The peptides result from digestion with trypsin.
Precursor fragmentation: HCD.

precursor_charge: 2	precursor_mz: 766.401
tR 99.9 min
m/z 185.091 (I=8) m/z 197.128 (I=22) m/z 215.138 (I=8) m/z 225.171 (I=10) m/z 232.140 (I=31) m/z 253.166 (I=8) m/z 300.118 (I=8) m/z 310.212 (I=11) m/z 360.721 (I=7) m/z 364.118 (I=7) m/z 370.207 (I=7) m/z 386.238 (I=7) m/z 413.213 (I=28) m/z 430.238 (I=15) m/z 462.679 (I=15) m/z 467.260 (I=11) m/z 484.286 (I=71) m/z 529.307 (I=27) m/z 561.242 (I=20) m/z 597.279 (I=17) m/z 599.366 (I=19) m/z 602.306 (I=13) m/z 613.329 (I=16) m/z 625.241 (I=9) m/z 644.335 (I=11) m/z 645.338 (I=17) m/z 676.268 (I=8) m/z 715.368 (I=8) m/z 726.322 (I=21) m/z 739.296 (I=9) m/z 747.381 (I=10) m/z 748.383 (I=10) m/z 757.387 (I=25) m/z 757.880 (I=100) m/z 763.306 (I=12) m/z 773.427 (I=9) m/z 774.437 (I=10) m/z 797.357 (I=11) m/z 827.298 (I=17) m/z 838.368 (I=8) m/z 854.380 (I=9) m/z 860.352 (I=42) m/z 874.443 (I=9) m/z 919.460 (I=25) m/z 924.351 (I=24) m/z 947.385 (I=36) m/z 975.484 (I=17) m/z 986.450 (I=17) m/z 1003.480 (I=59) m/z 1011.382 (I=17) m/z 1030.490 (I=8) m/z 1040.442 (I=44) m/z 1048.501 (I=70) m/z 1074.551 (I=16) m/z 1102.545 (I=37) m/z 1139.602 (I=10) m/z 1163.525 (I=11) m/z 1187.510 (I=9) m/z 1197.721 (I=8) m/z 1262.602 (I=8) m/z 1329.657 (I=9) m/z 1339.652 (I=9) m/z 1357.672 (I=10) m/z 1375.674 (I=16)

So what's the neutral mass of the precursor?
The expression (m/z − 1.00728) × 2 evaluates to 1530.787 Da.

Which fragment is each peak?
430.238 -> y4; 529.307 -> y5 +V; 715.368 -> y7 +GE; 919.460 -> y9 +FG; 1048.501 -> y10 +E; 1163.525 -> y11 +D; 1262.602 -> y12 +V; 1375.674 -> y13 +L; 484.286 -> b4; 613.329 -> b5 +E; 874.443 -> b8 +FGG; 1003.480 -> b9 +E; 1102.545 -> b10 +V; 1357.672 -> b13 +PAS; 413.213 -> y4-NH3; 1030.490 -> y10-H2O; 253.166 -> b2-NH3; 467.260 -> b4-NH3; 986.450 -> b9-NH3; 1339.652 -> b13-H2O; 975.484 -> a9; 1074.551 -> a10; 757.387 -> precursor-H2O++; 757.880 -> precursor-NH3++; 197.128 -> internal VP

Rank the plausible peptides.
RLVDEFGGEVPASR
Assignment confidence: 90%
Other contenders: none close
Probably mixed in: MAVSHAEAGADFVSPSDM[Oxidation]MDGR [z=3] - 232.140 -> y2; 597.279 -> b6; 625.241 -> y5; 726.322 -> b7; 797.357 -> b8; 827.298 -> y7; 854.380 -> b9; 924.351 -> y8; 1011.382 -> y9; 1040.442 -> b11; 1187.510 -> b12